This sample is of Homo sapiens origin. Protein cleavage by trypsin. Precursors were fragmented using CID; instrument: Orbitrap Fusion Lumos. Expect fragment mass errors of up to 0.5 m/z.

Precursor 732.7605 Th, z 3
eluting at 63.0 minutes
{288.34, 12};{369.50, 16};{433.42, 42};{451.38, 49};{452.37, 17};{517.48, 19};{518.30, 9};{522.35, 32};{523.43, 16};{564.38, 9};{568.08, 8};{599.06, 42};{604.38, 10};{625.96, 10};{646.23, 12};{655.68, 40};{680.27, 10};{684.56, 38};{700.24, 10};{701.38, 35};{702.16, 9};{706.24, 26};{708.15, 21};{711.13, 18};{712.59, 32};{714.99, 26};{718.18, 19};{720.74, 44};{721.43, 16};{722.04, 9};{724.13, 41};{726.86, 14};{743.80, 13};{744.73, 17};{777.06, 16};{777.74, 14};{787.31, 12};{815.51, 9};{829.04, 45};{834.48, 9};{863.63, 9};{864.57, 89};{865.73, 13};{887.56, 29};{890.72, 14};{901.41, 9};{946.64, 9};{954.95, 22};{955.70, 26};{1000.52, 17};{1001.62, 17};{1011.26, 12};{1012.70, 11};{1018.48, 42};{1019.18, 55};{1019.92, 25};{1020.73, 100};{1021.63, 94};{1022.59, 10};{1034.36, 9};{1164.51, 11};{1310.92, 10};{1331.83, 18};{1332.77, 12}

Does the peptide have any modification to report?
Yes - a TMTpro tag on the N-terminus and a TMTpro tag on K1.

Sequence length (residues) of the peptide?
14 residues in total.

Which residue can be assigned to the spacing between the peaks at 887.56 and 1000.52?
The residue matching the gap of 112.96 is leucine or isoleucine (L/I), residue mass 113.08.

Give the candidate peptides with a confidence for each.
[TMTpro]-K[TMTpro]QPAYLGGENLELR
Conf.: confident

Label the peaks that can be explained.
288.34 is y2, 369.50 is b1^2, 433.42 is b2^2, 517.48 is b4^2, 599.06 is b5^2, 655.68 is b6^2, 712.59 is b8^2, 726.86 is p-18^3, 777.06 is b9^2, 887.56 is y8, 890.72 is b11^2, 954.95 is b12^2, 1000.52 is y9, 1331.83 is y12, 1332.77 is y12 isotope

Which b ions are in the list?
b1, b2, b4, b5, b6, b8, b9, b11 and b12.

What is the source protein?
Chromodomain-helicase-DNA-binding protein 2 (CHD2, O14647), residues 472 to 485.

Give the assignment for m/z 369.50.
The ion b1^2 gives the peak at m/z 369.50; it corresponds to the first residue (K), charge 2+.